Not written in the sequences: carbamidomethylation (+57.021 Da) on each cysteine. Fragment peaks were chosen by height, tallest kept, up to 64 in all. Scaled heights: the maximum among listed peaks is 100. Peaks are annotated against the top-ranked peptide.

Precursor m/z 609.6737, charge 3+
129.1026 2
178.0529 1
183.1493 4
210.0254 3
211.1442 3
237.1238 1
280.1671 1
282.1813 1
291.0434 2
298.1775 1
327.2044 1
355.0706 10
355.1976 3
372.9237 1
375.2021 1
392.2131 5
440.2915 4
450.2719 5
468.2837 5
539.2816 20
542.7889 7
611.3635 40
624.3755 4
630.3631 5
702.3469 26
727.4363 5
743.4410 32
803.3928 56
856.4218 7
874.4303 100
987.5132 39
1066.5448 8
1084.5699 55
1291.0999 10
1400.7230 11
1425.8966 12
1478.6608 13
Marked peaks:
y(4)+	392.2131
y(5)+	539.2816
y(6)+	702.3469
y(7)+	803.3928
y(8)+	874.4303
y(9)+	987.5132
y(10)+	1084.5699
y(10)++	542.7889
b(6)+	630.3631
b(7)+	743.4410
y(1)-H2O+	129.1026
y(8)-H2O+	856.4218
y(10)-H2O+	1066.5448
b(9)-H2O++	468.2837
int(LP-CO)	183.1493
int(LP)	211.1442
int(PTV-H2O)	280.1671
int(PLA)	282.1813
int(PTV)	298.1775
int(KPT)	327.2044
int(PTVG)	355.1976
Candidates, best first:
1) FKPTVGLPLATYFSGTK (firm)
PTMs: none
Calculated mass: 1825.9978 Da
Precursor mass error: +0.8 ppm
Share of listed intensity explained: 75%
Cleavages seen: 8 of 16
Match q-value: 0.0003
Residues whose order the peaks leave open: F1-G6, S14-K17

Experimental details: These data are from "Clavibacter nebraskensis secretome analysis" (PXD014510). organism=Clavibacter nebraskensis NCPPB 2581. Cells removed by centrifugation and filtration; filtrate concentrated (10 kDa), TCA-acetone precipitation, reduction, alkylation, dialysis, trypsin digestion, C18 desalting; nanoLC (C18, 120 min gradient) Q Exactive. Experimental condition: material: bacterial secretome; strain: DOAB232 (weakly aggressive); medium: tomato xylem sap (non-host). enzyme=trypsin. The instrument was Q Exactive.